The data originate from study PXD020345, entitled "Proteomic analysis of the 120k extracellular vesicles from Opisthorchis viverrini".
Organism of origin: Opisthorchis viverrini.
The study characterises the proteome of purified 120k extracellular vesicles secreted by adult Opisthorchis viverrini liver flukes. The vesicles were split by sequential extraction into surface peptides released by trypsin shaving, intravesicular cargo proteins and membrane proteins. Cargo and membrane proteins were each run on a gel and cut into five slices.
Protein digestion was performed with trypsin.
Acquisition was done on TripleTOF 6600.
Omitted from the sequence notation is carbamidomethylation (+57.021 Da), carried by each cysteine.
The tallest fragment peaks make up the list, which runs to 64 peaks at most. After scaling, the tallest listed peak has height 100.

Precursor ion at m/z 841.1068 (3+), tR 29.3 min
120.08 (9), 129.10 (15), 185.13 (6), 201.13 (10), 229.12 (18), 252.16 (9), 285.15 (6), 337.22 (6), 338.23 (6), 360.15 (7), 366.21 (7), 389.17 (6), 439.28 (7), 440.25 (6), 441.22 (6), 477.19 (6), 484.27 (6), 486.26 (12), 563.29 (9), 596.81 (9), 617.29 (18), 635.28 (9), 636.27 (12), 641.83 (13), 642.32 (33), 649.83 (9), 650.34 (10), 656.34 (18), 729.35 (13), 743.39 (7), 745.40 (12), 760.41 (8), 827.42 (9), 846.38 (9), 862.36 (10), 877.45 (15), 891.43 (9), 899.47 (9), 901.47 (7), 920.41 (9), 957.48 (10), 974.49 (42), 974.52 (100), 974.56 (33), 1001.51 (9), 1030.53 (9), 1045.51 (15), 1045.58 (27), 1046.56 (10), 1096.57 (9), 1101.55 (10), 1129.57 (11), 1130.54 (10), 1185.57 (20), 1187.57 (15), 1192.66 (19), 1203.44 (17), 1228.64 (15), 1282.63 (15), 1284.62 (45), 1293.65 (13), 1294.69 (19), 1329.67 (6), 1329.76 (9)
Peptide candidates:
1) VETGVMKPGMVVTFAPSNISTEVK	99%
Modified residues: none
Elemental formula: C111H185N27O35S2
Monoisotopic mass: 2520.2968 Da
Precursor error: +0.7 ppm
Share of listed intensity explained: 42%
Bond coverage: 14 of 23
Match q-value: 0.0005
Neutral mass: 2520.299 Da
Fragment annotation:
563.29	y5
877.45	y8
974.52	y9
1045.58	y10
1192.66	y11
596.81	y11++
1293.65	y12
1096.57	y21++
229.12	b2
486.26	b5
617.29	b6
745.40	b7
899.47	b9
1030.53	b10
1129.57	b11
1228.64	b12
1329.67	b13
957.48	y9-NH3
441.22	b9-H2O++
656.34	b13-H2O++
201.13	a2
484.27	internal-PGMVV
120.08	immonium F